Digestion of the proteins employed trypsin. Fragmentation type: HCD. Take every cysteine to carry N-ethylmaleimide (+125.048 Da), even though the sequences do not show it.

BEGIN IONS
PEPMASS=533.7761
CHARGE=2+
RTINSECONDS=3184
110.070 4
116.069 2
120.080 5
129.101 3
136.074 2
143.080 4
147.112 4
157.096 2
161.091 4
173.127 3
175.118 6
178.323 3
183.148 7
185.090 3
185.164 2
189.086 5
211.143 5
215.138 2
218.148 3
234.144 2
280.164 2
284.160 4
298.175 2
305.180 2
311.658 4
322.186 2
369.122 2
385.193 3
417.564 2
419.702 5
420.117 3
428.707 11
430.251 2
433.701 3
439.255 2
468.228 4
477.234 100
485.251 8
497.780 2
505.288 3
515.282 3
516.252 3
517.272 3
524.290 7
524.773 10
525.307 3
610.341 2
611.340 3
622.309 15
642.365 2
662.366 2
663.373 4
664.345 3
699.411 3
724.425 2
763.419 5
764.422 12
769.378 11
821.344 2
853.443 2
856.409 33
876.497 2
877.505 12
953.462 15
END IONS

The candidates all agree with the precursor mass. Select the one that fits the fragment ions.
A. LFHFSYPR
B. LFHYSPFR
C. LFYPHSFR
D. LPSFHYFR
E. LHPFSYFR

Option D, LPSFHYFR. Matched b and y ions by option: 3 for A, 4 for B, 4 for C, 13 for D and 5 for E.

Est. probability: 99%
Marked peaks: immonium H 110.070, immonium F 120.080, immonium Y 136.074, internal PS-CO 157.096, y1 175.118, a2 183.148, internal PS 185.090, b2 211.143, b3-H2O 280.164, b3 298.175, y4++ 311.658, y2 322.186, y5++ 385.193, y6-H2O++ 419.702, y6++ 428.707, y3-NH3 468.228, y7++ 477.234, y3 485.251, prec-H2O++ 524.773, y4 622.309, y5 769.378, y6 856.409, y7 953.462